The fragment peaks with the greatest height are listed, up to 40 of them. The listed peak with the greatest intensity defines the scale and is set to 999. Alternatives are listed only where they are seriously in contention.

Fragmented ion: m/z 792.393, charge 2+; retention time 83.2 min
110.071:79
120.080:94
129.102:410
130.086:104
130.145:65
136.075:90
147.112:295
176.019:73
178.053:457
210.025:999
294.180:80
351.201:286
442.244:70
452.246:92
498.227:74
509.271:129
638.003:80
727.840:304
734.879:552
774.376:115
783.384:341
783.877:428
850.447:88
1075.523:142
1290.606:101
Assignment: N[Deamidated]GIRYEQGGVGTGFK (0.99)
Chemical formula: C69H106N20O23
Calculated monoisotopic mass: 1582.7740 Da
Backbone bonds with an ion: 8 of 14
From protein: Gelsolin (Gel, Q07171)
Species: Drosophila melanogaster
Observed mass: 1582.771 Da
Peak labels: 147.112: y1, 294.180: y2, 351.201: y3, 452.246: y4, 509.271: y5, 850.447: y9, 734.879: y14++, 442.244: b4, 1075.523: b10, 1290.606: b13, 129.102: y1-H2O, 130.086: y1-NH3, 783.384: prec-H2O++, 783.877: prec-NH3++, 120.080: imm. F, 136.075: imm. Y

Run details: The sample was obtained from Drosophila melanogaster. Sample conditions: material: whole larvae lysate; extract: anti-Myc immunoprecipitation. Proteins were digested with trypsin. Acquired on Q Exactive.